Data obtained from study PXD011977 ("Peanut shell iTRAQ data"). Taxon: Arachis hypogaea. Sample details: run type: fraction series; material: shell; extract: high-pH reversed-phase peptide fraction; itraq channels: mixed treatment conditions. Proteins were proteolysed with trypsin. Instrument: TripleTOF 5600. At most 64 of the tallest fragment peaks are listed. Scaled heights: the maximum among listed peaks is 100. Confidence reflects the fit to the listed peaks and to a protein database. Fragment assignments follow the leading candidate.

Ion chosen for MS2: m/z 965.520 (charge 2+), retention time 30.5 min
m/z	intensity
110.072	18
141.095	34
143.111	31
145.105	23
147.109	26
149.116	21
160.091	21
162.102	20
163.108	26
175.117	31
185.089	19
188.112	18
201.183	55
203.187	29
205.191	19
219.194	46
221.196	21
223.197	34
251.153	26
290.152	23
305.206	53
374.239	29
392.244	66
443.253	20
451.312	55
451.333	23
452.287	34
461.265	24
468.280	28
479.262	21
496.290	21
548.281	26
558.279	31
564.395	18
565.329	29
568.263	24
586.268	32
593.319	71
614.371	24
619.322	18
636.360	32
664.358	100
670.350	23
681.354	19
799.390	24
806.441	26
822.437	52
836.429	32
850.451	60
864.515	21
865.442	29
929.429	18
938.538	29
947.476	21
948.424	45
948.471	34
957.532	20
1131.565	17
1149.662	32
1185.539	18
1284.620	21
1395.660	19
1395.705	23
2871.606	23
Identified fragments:
451.312  y1
468.280  b1
799.390  b4
614.371  y2
670.350  b3
1185.539  b8-H2O
Proposed peptide: [iTRAQ8plex]-YAMEMSSVIYK[iTRAQ8plex]
ID confidence: probable
Formula: C73[13C]14H140N18[15N]2O24S2; Explained intensity: 9%; Cleavages seen: 5 of 10; Precursor neutral mass: 1929.025 Da; Order not fixed by the main ion series: A2-M3, M5-I9